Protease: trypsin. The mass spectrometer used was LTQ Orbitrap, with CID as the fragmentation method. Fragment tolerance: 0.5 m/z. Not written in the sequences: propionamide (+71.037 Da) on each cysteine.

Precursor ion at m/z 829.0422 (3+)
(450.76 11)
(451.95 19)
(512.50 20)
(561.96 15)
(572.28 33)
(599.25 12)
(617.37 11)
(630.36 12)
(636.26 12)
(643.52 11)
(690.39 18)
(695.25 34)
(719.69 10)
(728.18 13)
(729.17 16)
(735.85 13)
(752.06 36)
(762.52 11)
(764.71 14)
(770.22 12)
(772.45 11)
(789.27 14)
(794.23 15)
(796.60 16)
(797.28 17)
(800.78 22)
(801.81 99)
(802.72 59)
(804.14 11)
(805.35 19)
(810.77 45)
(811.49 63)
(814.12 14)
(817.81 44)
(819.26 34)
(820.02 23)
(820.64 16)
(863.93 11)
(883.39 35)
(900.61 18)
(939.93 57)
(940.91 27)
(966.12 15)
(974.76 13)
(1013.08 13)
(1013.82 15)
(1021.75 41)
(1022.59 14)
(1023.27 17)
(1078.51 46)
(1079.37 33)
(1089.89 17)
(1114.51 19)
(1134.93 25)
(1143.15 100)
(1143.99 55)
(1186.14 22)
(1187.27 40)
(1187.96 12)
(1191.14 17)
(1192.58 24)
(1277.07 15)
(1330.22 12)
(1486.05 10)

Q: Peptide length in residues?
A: 21 residues long.

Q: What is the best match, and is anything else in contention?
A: LSENYNYVIMDNEAGMEHISR [0.99]

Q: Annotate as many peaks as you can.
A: 512.50 = y4, 572.28 = y10^2+, 695.25 = y12^2+, 729.17 = b12^2+, 752.06 = y13^2+, 772.45 = y6, 801.81 = y14^2+, 883.39 = y15^2+, 900.61 = y8, 939.93 = y16^2+, 1021.75 = y17^2+, 1078.51 = y18^2+, 1143.15 = y19^2+

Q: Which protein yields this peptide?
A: Carbon monoxide dehydrogenase (CPZ25_018675, A0A4P9CET5), residues 126 to 146.

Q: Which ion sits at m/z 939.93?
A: m/z 939.93 corresponds to y16^2+, i.e. the last 16 residues (NYVIMDNEAGMEHISR), charge 2+.

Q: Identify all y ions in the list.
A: y4, y6, y8, y10, y12, y13, y14, y15, y16, y17, y18 and y19.

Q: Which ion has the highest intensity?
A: m/z 1143.15 is labelled y19^2+, which refers to the last 19 residues (ENYNYVIMDNEAGMEHISR), charge 2+.